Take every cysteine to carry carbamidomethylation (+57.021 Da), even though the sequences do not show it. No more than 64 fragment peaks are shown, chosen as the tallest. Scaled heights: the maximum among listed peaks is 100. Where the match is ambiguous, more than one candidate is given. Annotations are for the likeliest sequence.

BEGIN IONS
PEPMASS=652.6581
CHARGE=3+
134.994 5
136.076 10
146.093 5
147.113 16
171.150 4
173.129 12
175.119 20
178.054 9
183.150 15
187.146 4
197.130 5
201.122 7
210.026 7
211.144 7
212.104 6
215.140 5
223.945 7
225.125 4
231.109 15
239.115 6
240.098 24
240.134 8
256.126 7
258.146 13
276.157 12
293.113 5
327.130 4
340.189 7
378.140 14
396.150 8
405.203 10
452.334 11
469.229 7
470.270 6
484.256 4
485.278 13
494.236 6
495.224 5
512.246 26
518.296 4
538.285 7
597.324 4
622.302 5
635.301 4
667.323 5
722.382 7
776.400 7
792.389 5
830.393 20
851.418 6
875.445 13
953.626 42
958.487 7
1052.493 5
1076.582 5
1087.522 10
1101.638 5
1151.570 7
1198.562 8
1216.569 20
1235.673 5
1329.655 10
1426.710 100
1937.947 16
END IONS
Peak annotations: 1426.710 y_11, 512.246 b_5-H2O, 240.098 b_2-NH3, 830.393 y_6, 1216.569 y_9, 147.113 y_1, 183.150 PL-CO internal, 258.146 y_2-H2O, 276.157 y_2, 1329.655 y_10, 136.076 Imm-Y, 1087.522 y_8, 1198.562 y_9-H2O, 958.487 y_7, 722.382 b_7-H2O, 538.285 y_4, 340.189 PLE internal, 469.229 PLEE internal, 211.144 PL internal, 851.418 b_8-H2O, 239.115 b_2-H2O, 667.323 y_5, 293.113 YE internal, 197.130 VP internal, 597.324 PLEEK internal, 327.130 b_3-NH3
Assignment: QQSSVPLEEKYEYVEK, probability 0.99
Molecular formula: C87H134N20O31
Monoisotopic mass: 1954.9524 Da
Error: +0.0 ppm
Cleavages seen: 10 of 15
Protein: ATP-dependent permease PDR12 (PDR12, Q02785)
Precursor neutral mass: 1954.952 Da
Order not shown by the fragments: Q1-V5, Y13-V14

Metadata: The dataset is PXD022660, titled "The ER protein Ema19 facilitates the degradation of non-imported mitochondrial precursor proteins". The study's record names Chlamydomonas reinhardtii and Saccharomyces cerevisiae. enzyme=trypsin. Acquired on Q Exactive HF. The software merged each recognised isotope cluster into one peak at charge 1.